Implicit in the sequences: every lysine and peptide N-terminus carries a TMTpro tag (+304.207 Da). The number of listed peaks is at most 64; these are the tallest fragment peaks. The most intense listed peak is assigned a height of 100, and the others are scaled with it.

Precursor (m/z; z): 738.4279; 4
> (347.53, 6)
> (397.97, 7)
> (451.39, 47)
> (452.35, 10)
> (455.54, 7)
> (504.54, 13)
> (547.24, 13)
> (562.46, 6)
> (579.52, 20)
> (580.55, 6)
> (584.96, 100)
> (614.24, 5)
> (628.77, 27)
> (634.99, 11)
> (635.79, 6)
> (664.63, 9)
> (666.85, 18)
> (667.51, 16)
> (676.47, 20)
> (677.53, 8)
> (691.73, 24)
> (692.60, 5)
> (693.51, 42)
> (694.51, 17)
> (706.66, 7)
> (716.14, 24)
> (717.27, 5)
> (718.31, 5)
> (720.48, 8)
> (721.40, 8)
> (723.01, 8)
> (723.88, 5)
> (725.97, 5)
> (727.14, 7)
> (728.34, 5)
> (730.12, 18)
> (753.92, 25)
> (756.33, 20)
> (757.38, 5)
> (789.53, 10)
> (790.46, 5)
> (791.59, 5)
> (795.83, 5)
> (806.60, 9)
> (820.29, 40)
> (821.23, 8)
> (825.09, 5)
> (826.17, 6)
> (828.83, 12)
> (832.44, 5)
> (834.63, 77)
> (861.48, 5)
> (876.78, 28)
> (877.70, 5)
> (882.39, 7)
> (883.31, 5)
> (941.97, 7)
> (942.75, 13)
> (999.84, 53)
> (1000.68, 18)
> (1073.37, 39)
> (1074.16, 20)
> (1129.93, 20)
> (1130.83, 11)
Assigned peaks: 999.84 [b_12++] | 451.39 [y_1+] | 693.51 [y_3+] | 820.29 [b_9++] | 1073.37 [b_13++] | 876.78 [b_10++] | 691.73 [b_7++] | 676.47 [y_3-NH3+] | 1129.93 [b_14++] | 579.52 [y_2+] | 756.33 [b_8++] | 694.51 [y_3+ M+1] | 634.99 [b_6++] | 789.53 [y_4-NH3+] | 452.35 [y_1+ M+1] | 806.60 [y_4+] | 677.53 [y_3-NH3+ M+1] | 397.97 [b_2++] | 562.46 [y_2-NH3+] | 580.55 [y_2+ M+1] | 790.46 [y_4-NH3+ M+1]
Rank 1: GKPYLTLEQLMDFINQK - 99%
Modified residues: only the fixed ones
Theoretical neutral mass: 2949.6819 Da
Precursor error: +0.2 ppm
Share of listed intensity explained: 43%
Source protein: 1-phosphatidylinositol 4,5-bisphosphate phosphodiesterase beta-3 (PLCB3, Q01970)
Residues: 237-253

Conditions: Biological source: Homo sapiens. The digestion used trypsin. Note that the data were acquired on Orbitrap Fusion Lumos with CID fragmentation. Fragment tolerance: 0.5 m/z.